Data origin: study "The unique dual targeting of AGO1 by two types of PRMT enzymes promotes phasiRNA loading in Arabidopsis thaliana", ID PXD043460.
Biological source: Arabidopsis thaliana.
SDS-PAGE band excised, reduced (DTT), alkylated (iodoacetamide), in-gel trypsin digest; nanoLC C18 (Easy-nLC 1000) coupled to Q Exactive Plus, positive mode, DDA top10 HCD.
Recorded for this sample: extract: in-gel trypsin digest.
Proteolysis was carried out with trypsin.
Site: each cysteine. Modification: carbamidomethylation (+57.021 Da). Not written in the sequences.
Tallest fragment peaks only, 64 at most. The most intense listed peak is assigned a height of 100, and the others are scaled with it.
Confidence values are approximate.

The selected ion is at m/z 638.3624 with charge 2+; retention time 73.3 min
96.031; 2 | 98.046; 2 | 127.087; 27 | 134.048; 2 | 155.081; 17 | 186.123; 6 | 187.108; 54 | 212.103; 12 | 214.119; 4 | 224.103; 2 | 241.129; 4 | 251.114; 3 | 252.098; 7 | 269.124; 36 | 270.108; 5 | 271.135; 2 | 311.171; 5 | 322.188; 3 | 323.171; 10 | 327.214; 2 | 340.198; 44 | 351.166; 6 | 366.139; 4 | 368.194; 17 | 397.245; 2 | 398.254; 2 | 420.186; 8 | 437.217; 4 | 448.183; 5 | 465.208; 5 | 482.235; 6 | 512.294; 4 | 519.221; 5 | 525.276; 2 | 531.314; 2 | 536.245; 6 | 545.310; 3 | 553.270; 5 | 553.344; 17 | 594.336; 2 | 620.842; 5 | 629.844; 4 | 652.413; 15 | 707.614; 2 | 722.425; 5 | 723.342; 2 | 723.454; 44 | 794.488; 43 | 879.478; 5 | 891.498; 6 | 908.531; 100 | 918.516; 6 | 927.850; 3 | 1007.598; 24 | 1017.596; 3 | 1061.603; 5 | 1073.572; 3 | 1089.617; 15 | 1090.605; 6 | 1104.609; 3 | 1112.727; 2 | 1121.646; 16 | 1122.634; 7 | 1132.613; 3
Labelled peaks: y2 = 187.11; y4 = 397.25; y5 = 553.34; y6 = 652.41; y7 = 723.45; y8 = 794.49; y9 = 908.53; y10 = 1007.60; y11 = 1121.65; b2 = 155.08; b3 = 269.12; b4 = 368.19; b5 = 482.24; b6 = 553.27; b9 = 879.48; b11 = 1089.62; b11^2 = 545.31; y9-NH3 = 891.50; y11-NH3 = 1104.61; b3-H2O = 251.11; b3-NH3 = 252.10; b4-NH3 = 351.17; b5-NH3 = 465.21; b6-NH3 = 536.25; a2 = 127.09; a3 = 241.13; a4 = 340.20; a6 = 525.28; parent-NH3^2 = 629.84; internal NV-CO = 186.12; internal PN = 212.10; internal NV = 214.12; internal PNV = 311.17; internal AVR = 327.21; internal AAVR = 398.25
Suggested sequence: GPNVNAAVRPLPA, 99%
Chemical formula: C56H94N18O16 | Theoretical neutral mass: 1274.7095 Da | Error: +0.6 ppm | Explained intensity: 83% | Order not fixed by the main ion series: G1-P2, P10-L11, P12-A13